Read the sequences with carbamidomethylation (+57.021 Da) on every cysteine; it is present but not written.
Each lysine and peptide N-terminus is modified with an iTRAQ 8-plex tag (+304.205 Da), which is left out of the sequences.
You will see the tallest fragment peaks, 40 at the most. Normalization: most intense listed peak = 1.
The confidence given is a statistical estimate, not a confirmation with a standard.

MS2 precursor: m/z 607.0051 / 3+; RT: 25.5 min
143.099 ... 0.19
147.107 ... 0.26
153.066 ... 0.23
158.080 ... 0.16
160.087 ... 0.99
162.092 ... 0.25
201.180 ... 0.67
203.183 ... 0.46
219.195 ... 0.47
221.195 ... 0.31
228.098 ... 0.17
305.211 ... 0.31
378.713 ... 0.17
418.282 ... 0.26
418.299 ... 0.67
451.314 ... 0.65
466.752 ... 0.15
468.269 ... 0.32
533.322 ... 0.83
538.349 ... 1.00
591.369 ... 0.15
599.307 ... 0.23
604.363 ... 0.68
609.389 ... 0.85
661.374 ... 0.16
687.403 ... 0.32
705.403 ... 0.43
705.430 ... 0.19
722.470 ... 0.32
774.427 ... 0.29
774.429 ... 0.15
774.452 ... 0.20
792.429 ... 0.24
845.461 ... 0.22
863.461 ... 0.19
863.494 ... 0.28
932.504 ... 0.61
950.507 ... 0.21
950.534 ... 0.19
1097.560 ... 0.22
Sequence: IDATSASM[+15.9949]LASK 99%
PTMs: oxidation on M8; Elemental formula: C63[13C]14H135N19[15N]2O26S; Monoisotopic mass: 1818.0018 Da; Mass error: -4.6 ppm; Bonds covered: 11 of 11; Protein: Protein disulfide-isomerase A4 (Pdia4, P08003); Protein positions: 113-124; Organism: Mus musculus; Residues whose order the peaks leave open: none
Marked peaks: 305.21: tag ion, 418.30: b1, 451.31: y1, 533.32: b2, 538.35: y2, 591.37: y3-H2O, 604.36: b3, 609.39: y3, 687.40: b4-H2O, 705.40: b4, 722.47: y4, 774.43: b5-H2O, 792.43: b5, 845.46: b6-H2O, 863.49: b6, 932.50: b7-H2O, 950.51: b7, 1097.56: b8

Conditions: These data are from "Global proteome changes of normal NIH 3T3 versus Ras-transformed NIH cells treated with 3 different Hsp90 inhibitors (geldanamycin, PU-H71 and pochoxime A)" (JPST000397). Sample origin: Mus musculus. Cell pellets after 24 h inhibitor or DMSO treatment; tryptic digestion, iTRAQ 8-plex labelling, peptide fractionation, LC-MS/MS on TripleTOF 5600, quantification with ProteinPilot. Sample details: material: cultured fibroblast cells; time: 24 h treatment; medium: DMEM with 10% fetal bovine serum; mixed in run: normal NIH-3T3 and Ras-transformed NIH-3T3 cells treated with vehicle (DMSO), geldanamycin, PU-H71 or pochoxime A. Cleavage enzyme: trypsin. The instrument in this experiment was TripleTOF 5600.